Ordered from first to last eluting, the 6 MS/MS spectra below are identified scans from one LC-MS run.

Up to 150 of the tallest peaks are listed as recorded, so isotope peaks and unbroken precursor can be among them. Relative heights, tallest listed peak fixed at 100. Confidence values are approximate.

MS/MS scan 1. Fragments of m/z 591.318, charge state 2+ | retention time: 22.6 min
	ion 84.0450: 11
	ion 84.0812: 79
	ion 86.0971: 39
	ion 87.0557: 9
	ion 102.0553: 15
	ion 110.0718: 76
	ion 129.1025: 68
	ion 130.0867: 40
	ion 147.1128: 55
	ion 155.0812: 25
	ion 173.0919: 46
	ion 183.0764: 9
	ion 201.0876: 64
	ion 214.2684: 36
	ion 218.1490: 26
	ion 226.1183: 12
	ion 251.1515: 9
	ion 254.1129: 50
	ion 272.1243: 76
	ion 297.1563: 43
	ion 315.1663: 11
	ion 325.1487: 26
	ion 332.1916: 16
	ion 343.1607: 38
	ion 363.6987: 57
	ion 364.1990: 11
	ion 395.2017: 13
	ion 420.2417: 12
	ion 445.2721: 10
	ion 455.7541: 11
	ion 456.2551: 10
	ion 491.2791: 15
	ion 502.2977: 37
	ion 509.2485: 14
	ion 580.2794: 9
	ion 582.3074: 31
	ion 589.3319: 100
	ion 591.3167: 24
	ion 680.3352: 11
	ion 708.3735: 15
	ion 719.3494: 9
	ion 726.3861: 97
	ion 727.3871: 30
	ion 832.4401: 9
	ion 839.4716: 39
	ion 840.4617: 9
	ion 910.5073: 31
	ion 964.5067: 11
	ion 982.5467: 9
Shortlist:
* EAAALHSGLNAK, probability 99%
Modifications: none
Monoisotopic mass: 1180.6200 Da
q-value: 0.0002
Taxon: Dreissena polymorpha
Explained peaks: imm. E-H2O 84.0450, imm. K-NH3 84.0812, imm. L/I 86.0971, imm. N 87.0557, a1 102.0553, imm. H 110.0718, y1-H2O 129.1025, y1-NH3 130.0867, y1 147.1128, a2 173.0919, b2-H2O 183.0764, b2 201.0876, y2 218.1490, int(LH) 251.1515, b3-H2O 254.1129, b3 272.1243, b6 2+ 297.1563, y3-NH3 315.1663, b4-H2O 325.1487, y3 332.1916, b4 343.1607, y7 2+ 363.6987, y7 2+ isotope 364.1990, int(LHSG) 395.2017, y8 2+ 420.2417, y4 445.2721, y9 2+ 455.7541, y9 2+ isotope 456.2551, y10 2+ 491.2791, y5 502.2977, p-H2O 2+ 582.3074, y6 589.3319, p 2+ 591.3167, b7 680.3352, y7-H2O 708.3735, b8-H2O 719.3494, y7 726.3861, y7 isotope 727.3871, b9-H2O 832.4401, y8 839.4716, y9 910.5073, y10-NH3 964.5067

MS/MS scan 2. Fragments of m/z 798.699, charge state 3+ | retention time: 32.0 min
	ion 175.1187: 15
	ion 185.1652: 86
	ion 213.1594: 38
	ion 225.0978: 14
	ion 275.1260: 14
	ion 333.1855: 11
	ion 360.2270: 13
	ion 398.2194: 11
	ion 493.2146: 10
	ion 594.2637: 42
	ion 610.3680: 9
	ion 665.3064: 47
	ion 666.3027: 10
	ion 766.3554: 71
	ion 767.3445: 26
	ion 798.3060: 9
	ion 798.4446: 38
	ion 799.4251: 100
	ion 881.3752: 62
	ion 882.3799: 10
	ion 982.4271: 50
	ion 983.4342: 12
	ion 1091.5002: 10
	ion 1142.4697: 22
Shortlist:
* VIFIHHTETSSC(cam)TDTATC(cam)SAR, probability 99%
Modifications: carbamidomethylation on C12 and carbamidomethylation on C18
Monoisotopic mass: 2393.0740 Da
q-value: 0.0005
Taxon: Dreissena polymorpha
Explained peaks: y1 175.1187, a2 185.1652, b2 213.1594, int(HH) 275.1260, y3 333.1855, b3 360.2270, int(FIH) 398.2194, y4 493.2146, y5 594.2637, b5 610.3680, y6 665.3064, y7 766.3554, y8 881.3752, y8 isotope 882.3799, y9 982.4271, y9 isotope 983.4342, y10 1142.4697

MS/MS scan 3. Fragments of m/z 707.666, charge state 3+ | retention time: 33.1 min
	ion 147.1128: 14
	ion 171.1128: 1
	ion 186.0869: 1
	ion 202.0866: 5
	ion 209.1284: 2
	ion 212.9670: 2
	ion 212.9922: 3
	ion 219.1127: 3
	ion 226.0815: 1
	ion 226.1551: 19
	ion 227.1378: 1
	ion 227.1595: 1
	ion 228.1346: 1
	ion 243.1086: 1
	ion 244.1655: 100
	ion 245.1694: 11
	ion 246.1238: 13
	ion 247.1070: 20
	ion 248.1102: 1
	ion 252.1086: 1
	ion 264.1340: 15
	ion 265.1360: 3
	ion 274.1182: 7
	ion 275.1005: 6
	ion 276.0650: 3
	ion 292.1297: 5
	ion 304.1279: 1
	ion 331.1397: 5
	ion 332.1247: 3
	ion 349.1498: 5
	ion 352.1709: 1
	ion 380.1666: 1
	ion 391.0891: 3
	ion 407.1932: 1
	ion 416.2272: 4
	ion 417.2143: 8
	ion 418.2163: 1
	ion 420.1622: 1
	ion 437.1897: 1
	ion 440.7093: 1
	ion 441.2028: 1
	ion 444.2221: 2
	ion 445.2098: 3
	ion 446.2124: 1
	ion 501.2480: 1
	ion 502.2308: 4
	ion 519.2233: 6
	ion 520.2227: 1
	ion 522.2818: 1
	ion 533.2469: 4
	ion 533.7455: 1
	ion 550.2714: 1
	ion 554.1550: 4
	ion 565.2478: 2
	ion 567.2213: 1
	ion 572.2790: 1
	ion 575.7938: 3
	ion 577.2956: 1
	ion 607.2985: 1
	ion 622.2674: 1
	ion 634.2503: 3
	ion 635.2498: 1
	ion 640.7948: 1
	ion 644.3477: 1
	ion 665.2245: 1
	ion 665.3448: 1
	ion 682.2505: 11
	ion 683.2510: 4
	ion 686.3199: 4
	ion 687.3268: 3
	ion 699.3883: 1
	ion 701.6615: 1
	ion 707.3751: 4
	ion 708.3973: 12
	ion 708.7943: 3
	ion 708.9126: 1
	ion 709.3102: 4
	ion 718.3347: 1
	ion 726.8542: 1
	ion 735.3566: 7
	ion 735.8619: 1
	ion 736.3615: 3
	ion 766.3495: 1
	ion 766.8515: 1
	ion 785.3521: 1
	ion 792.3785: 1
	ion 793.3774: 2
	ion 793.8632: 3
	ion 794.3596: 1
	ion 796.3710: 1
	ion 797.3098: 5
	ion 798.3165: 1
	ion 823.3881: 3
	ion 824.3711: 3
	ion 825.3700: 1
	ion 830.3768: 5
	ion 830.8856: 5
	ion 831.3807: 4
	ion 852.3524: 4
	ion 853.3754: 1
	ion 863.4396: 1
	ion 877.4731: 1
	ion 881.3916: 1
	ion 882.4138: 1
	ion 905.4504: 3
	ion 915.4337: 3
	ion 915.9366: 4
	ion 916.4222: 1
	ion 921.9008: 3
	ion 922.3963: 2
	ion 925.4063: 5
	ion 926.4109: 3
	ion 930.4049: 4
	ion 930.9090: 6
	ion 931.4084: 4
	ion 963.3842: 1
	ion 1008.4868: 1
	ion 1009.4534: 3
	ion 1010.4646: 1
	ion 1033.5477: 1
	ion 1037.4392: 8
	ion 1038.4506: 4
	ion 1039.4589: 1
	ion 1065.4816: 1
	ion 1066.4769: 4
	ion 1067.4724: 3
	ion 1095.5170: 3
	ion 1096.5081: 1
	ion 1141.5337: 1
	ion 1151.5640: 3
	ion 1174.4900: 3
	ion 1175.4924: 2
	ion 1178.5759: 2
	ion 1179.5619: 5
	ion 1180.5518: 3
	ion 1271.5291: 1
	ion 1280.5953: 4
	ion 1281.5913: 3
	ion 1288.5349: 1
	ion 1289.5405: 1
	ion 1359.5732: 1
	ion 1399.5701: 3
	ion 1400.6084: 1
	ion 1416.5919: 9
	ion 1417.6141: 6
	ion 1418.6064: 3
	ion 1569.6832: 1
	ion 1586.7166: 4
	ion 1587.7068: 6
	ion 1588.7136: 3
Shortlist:
* QYGIGANHGQGIKYDC(cam)DPK, probability 99%
Modifications: carbamidomethylation on C16
Monoisotopic mass: 2119.9745 Da
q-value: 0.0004
Explained peaks: y1 147.1128, int(GI) 171.1128, int(AN) 186.0869, y2-H2O 226.1551, y2-NH3 227.1378, y2-H2O isotope 227.1595, int(GIG) 228.1346, int(GAN) 243.1086, y2 244.1655, y2 isotope 245.1694, int(NH) 252.1086, a2 264.1340, a2 isotope 265.1360, b2-H2O 274.1182, b2-NH3 275.1005, int(DC(cam)) 276.0650, b2 292.1297, b3-H2O 331.1397, b3-NH3 332.1247, b3 349.1498, int(GANH) 380.1666, int(DC(cam)D) 391.0891, int(KYD) 407.1932, int(NHGQ) 437.1897, b9-H2O 2+ 440.7093, b9-NH3 2+ 441.2028, b4-H2O 444.2221, b4-NH3 445.2098, b4-NH3 isotope 446.2124, b5-H2O 501.2480, b5-NH3 502.2308, y4 519.2233, y4 isotope 520.2227, b11-H2O 2+ 533.2469, b11-H2O 2+ isotope 533.7455, int(YDC(cam)D) 554.1550, int(KYDC(cam)) 567.2213, b6-H2O 572.2790, y5 634.2503, y5 isotope 635.2498, y11 2+ 640.7948, b7-H2O 686.3199, b7-H2O isotope 687.3268, p-H2O 3+ 701.6615, y13 2+ 766.3495, y13 2+ isotope 766.8515, b15-NH3 2+ 793.3774, y6 797.3098, y6 isotope 798.3165, b8-H2O 823.3881, b8-NH3 824.3711, b8-NH3 isotope 825.3700, y15 2+ 830.3768, y15 2+ isotope 830.8856, y15 2+ 2nd isotope 831.3807, b9-NH3 881.3916, y17 2+ 915.4337, y17 2+ isotope 915.9366, y7 925.4063, y7 isotope 926.4109, b17-H2O 2+ 930.4049, b17-NH3 2+ 930.9090, b17-NH3 2+ isotope 931.4084, b10-NH3 1009.4534, b10-NH3 isotope 1010.4646, b11-H2O 1065.4816, b11-NH3 1066.4769, b11-NH3 isotope 1067.4724, y9 1095.5170, b12-H2O 1178.5759, b12-NH3 1179.5619, y11 1280.5953, y11 isotope 1281.5913

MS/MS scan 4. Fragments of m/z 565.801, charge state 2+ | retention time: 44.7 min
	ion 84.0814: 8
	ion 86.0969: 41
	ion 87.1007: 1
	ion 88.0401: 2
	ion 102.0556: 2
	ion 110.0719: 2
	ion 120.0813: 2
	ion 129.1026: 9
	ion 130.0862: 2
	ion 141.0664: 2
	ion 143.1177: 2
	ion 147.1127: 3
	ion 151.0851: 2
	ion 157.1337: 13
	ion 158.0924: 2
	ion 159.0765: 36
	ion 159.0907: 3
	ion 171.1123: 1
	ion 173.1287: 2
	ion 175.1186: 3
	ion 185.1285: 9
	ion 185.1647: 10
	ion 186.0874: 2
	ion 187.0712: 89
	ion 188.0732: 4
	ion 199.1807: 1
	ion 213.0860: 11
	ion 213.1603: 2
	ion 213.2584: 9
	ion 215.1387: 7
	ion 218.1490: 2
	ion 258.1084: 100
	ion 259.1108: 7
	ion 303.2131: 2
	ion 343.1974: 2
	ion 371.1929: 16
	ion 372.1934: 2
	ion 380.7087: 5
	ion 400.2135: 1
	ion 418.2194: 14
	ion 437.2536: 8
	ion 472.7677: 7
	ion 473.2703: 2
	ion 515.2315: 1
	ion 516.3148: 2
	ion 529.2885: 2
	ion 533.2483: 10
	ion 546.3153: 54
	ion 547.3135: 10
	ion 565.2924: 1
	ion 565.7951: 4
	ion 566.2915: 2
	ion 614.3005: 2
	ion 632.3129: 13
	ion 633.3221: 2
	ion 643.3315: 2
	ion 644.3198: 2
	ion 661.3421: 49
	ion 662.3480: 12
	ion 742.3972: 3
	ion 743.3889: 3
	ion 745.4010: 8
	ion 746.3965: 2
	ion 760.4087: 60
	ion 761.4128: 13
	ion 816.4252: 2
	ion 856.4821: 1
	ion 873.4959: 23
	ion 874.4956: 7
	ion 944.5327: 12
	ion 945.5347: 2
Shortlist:
* DAALVDGWRK, probability 99%
Modifications: none
Monoisotopic mass: 1129.5880 Da
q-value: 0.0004
Taxon: Dreissena polymorpha
Explained peaks: imm. K-NH3 84.0814, imm. L/I 86.0969, imm. L/I isotope 87.1007, a1 88.0401, y1-H2O 129.1026, y1-NH3 130.0862, y1 147.1127, int(AL-CO) 157.1337, a2 159.0765, imm. W 159.0907, int(AL) 185.1285, int(LV-CO) 185.1647, b2 187.0712, b2 isotope 188.0732, int(LV) 213.1603, b3 258.1084, b3 isotope 259.1108, y2 303.2131, a4 343.1974, b4 371.1929, b4 isotope 372.1934, y6 2+ 380.7087, y7 2+ 437.2536, y8 2+ 472.7677, y8 2+ isotope 473.2703, y4-NH3 529.2885, y4 546.3153, y4 isotope 547.3135, y5-H2O 643.3315, y5-NH3 644.3198, y5 661.3421, y5 isotope 662.3480, y6-H2O 742.3972, y6-NH3 743.3889, y6 760.4087, y6 isotope 761.4128, y7 873.4959, y7 isotope 874.4956, y8 944.5327, y8 isotope 945.5347

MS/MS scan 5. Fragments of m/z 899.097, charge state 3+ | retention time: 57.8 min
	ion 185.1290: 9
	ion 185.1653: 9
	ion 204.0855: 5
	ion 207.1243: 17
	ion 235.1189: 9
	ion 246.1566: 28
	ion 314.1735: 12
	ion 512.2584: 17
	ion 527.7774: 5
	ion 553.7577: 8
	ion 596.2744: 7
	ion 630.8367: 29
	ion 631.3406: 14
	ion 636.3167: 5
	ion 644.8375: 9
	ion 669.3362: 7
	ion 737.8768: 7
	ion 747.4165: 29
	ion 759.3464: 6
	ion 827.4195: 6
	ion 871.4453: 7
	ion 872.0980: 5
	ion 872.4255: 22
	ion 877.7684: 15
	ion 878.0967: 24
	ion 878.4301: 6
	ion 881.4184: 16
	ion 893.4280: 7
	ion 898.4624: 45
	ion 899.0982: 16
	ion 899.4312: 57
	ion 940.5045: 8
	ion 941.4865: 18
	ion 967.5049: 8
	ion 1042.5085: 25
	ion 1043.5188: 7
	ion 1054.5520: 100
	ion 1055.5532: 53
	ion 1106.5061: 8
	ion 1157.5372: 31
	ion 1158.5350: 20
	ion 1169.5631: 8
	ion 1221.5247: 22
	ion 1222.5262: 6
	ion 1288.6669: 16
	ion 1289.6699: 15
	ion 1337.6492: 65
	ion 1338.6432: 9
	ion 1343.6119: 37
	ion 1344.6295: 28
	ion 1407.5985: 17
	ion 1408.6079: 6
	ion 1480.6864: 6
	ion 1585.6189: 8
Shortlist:
* IADELREINPHWDGNM(ox)LYHEAR, probability 90%
Modifications: oxidation on M16
Monoisotopic mass: 2694.2609 Da
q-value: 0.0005
Explained peaks: b2 185.1290, int(PH-CO) 207.1243, int(PH) 235.1189, y2 246.1566, y4 512.2584, b9 2+ 527.7774, y9 2+ 553.7577, b11-NH3 2+ 636.3167, b11 2+ 644.8375, b12 2+ 737.8768, b7 827.4195, y7-CH4SO 871.4453, p-CH4SO 3+ 877.7684, p-CH4SO 3+ isotope 878.0967, p-CH4SO 3+ 2nd isotope 878.4301, p-NH3 3+ 893.4280, p 3+ 899.0982, b8 940.5045, y9-CH4SO 1042.5085, y9-CH4SO isotope 1043.5188, b9 1054.5520, b9 isotope 1055.5532, y9 1106.5061, y10-CH4SO 1157.5372, y10-CH4SO isotope 1158.5350, y10 1221.5247, y10 isotope 1222.5262, b11 1288.6669, b11 isotope 1289.6699, y11-CH4SO 1343.6119, y11 1407.5985, y11 isotope 1408.6079
Further peaks fit a co-eluting peptide: LAEM(ox)PADSGYPAYLGAR/2 at m/z 899.43, with b3 314.1735, y7 747.4165, y9 967.5049, y11 1169.5631, y13 1337.6492

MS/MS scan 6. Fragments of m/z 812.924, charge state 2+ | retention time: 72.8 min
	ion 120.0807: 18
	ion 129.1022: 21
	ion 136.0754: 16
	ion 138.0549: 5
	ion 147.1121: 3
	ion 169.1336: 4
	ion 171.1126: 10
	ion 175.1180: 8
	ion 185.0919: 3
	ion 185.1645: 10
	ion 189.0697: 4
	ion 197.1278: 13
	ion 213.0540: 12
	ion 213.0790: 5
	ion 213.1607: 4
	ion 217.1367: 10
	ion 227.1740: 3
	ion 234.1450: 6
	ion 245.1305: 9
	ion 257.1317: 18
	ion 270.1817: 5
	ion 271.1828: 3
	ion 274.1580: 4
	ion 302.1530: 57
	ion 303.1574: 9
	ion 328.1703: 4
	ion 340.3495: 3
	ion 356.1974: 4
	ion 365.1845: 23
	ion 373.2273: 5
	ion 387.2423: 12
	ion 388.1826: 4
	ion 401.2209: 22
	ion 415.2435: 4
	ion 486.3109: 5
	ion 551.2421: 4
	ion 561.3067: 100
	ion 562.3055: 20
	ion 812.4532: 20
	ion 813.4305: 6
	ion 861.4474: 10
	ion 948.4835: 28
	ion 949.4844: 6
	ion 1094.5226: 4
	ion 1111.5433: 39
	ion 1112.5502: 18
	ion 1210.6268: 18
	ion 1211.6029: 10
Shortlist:
* IGMLVYSSNVPVMSK, probability 99%
Modifications: none
Monoisotopic mass: 1623.8364 Da
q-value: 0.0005
Taxon: Dreissena polymorpha
Explained peaks: y1-H2O 129.1022, imm. Y 136.0754, y1 147.1121, int(VP-CO) 169.1336, b2 171.1126, int(LV-CO) 185.1645, int(GM) 189.0697, int(VP) 197.1278, int(LV) 213.1607, int(ML-CO) 217.1367, y2 234.1450, int(ML) 245.1305, a3 274.1580, b3 302.1530, b3 isotope 303.1574, int(PVM) 328.1703, y3 365.1845, int(SSNV) 388.1826, int(GMLV) 401.2209, y5 561.3067, y5 isotope 562.3055, y8 861.4474, y9 948.4835, y9 isotope 949.4844, y10-NH3 1094.5226, y10 1111.5433, y10 isotope 1112.5502

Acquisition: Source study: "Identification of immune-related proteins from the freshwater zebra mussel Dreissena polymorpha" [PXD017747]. The sample comes from Dreissena polymorpha. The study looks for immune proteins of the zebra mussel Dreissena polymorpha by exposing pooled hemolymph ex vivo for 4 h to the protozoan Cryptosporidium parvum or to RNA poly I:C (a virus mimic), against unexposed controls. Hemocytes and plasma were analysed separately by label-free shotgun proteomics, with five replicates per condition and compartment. Proteins were proteolysed with trypsin. Instrument: Q Exactive HF.